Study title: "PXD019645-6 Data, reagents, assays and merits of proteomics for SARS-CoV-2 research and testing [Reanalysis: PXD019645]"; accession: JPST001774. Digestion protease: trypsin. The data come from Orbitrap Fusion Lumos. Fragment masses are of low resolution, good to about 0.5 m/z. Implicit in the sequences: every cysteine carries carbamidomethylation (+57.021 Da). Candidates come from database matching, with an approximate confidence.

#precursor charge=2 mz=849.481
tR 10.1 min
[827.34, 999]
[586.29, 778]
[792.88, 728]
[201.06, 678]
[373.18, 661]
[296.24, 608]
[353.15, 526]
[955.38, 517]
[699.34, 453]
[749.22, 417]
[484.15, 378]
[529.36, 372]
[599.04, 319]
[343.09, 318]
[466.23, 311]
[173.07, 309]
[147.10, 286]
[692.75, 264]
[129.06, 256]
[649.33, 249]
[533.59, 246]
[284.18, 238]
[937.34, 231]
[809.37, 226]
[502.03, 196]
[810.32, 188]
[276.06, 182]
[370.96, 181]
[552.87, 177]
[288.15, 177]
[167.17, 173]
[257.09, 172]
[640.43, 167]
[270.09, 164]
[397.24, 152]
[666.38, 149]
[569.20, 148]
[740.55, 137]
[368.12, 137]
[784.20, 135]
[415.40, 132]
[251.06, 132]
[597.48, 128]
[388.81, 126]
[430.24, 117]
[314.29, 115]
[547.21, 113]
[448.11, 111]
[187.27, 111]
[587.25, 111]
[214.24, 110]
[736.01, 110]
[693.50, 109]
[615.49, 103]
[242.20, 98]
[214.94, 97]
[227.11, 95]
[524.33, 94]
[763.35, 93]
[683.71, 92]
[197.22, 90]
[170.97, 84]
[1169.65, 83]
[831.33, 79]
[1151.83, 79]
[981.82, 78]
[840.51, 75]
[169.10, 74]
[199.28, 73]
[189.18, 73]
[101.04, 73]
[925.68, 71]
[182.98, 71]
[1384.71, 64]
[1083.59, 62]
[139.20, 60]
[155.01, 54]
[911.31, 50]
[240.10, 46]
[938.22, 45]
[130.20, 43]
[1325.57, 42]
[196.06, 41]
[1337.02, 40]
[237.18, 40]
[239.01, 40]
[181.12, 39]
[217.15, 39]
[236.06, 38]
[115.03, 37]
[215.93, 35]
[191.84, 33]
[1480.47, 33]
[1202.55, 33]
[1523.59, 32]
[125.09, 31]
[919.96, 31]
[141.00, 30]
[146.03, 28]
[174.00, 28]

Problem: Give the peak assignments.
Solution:
| m/z | ion |
|---|---|
| 147.10 | y1 +K |
| 276.06 | y2 +E |
| 373.18 | y3 +P |
| 529.36 | y4 +R |
| 586.29 | y5 +G |
| 699.34 | y6 +L |
| 827.34 | y7 +Q |
| 955.38 | y8 +Q |
| 1083.59 | y9 +Q |
| 599.04 | y10^2+ +L |
| 649.33 | y11^2+ +T |
| 1384.71 | y12 +S |
| 692.75 | y12^2+ |
| 749.22 | y13^2+ +L |
| 792.88 | y14^2+ +S |
| 201.06 | b2 +IS |
| 314.29 | b3 +L |
| 1169.65 | b11 |
| 1325.57 | b12 +R |
| 129.06 | y1-H2O |
| 569.20 | y5-NH3 |
| 809.37 | y7-H2O |
| 640.43 | y11-H2O^2+ |
| 740.55 | y13-H2O^2+ |
| 182.98 | b2-H2O |
| 296.24 | b3-H2O |
| 484.15 | b5-H2O |
| 173.07 | a2 |
| 840.51 | parent-H2O^2+ |
| 587.25 | y5 isotope |

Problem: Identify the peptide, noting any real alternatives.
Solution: ISLSTLQQQLGRPEK
Estimated confidence: confident, 99%
Next best: none close

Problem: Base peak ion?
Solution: Assignment for m/z 827.34: y7, i.e. the last 7 residues (QLGRPEK), charge 1+.

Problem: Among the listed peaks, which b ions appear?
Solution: b2, b3, b11 and b12.